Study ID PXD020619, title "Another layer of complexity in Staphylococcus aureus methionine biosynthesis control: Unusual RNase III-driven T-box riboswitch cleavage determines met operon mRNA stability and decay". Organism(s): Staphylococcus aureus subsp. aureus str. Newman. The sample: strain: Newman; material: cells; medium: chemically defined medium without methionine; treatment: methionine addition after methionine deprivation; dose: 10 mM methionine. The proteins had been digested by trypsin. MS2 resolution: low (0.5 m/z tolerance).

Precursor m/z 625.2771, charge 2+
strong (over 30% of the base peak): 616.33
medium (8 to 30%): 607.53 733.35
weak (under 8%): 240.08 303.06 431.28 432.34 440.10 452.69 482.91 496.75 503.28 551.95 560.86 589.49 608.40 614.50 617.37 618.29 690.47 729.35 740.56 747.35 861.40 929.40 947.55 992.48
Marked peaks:
y4	503.28
y5	618.29
y6	733.35
y7	861.40
y7++	431.28
y8	992.48
y8++	496.75
y9++	560.86
b6	747.35
b8	947.55
y9-H2O++	551.95
b2-H2O	240.08
b6-H2O	729.35
b8-H2O	929.40
prec-H2O++	616.33
Matches:
* EQMKDDAEQR - near certain, 99%
Formula: C48H80N16O21S
Theoretical neutral mass: 1248.5405 Da
Share of listed intensity explained: 82%
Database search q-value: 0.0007
From protein: Trigger factor (tig, A6QHK9)
Protein positions: 347-356
Protein's organism: Staphylococcus aureus
Observed mass: 1248.540 Da
Order not fixed by the main ion series: A7-E8, Q9-R10